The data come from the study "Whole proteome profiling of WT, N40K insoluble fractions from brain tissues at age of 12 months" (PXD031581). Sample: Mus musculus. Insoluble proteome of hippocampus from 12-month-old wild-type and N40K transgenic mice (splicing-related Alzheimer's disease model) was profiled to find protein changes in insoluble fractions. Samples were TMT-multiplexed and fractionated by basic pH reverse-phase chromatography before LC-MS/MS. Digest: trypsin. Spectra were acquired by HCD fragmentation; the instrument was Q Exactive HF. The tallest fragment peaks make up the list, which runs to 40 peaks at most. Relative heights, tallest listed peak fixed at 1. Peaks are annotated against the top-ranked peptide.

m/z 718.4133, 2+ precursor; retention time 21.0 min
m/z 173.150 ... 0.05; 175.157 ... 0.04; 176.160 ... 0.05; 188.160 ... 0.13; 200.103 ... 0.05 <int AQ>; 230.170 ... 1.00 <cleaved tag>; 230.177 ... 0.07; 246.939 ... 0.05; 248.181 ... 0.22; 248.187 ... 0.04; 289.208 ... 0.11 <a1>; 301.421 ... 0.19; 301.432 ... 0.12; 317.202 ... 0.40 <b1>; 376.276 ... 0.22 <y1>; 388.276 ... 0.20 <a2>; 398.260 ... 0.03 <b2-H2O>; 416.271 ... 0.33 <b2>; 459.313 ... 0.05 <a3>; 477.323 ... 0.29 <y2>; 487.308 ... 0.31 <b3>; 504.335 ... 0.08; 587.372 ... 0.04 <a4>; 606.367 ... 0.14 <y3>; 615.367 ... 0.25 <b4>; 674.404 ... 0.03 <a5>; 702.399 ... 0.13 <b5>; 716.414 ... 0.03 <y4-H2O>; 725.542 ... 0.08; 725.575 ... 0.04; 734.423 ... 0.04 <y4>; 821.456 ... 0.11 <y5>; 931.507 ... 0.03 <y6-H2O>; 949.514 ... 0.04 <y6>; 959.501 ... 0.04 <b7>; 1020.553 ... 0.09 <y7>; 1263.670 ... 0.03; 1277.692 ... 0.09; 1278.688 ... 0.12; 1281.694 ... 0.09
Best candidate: [TMT6plex]-SVAQSQETK[TMT6plex]
Estimated confidence: 99%
Chemical formula: C55[13C]8H108N14[15N]2O21; Calculated mass: 1434.8084 Da; Matched intensity: 73%; From protein: Sorting nexin-25 (Snx25, Q3ZT31); Residues: 760-768; Protein's organism: Mus musculus; Order not shown by the fragments: none